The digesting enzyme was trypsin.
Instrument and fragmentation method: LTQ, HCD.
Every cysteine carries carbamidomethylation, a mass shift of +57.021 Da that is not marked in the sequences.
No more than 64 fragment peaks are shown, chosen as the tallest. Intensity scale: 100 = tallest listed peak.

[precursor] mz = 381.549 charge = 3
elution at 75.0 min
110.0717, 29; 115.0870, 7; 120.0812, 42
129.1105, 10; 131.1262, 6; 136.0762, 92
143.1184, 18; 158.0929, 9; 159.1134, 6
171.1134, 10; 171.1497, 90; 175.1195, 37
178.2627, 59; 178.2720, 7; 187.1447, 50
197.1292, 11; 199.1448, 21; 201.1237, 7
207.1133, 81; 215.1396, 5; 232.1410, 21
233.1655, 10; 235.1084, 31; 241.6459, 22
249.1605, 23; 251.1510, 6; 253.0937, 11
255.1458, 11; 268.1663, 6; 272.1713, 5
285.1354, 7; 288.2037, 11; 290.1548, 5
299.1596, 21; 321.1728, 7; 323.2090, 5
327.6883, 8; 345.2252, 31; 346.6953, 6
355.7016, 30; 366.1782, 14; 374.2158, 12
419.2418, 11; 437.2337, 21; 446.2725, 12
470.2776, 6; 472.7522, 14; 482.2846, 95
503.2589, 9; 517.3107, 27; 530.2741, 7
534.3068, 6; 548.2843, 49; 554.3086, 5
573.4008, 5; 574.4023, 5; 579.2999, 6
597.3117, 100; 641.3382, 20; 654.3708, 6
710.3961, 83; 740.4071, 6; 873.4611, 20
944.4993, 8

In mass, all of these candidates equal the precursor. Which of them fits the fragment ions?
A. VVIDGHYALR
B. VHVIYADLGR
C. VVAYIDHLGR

VVAYIDHLGR, choice C. Tally of matched b and y ions: 5 for A, 3 for B and 14 for C.

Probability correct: 0.99
Ions assigned: 110.0717 -> imm. H | 136.0762 -> imm. Y | 143.1184 -> int. VA-28 | 158.0929 -> y1-17 | 171.1134 -> int. VA | 171.1497 -> a2 | 175.1195 -> y1 | 199.1448 -> b2 | 207.1133 -> int. AY-28 | 232.1410 -> y2 | 235.1084 -> int. AY | 241.6459 -> y4^2 | 251.1510 -> int. HL | 253.0937 -> int. DH | 290.1548 -> y5-18^2 | 299.1596 -> y5^2 | 345.2252 -> y3 | 346.6953 -> y6-18^2 | 355.7016 -> y6^2 | 366.1782 -> int. IDH | 437.2337 -> y7^2 | 472.7522 -> y8^2 | 482.2846 -> y4 | 579.2999 -> y5-18 | 597.3117 -> y5 | 710.3961 -> y6 | 873.4611 -> y7 | 944.4993 -> y8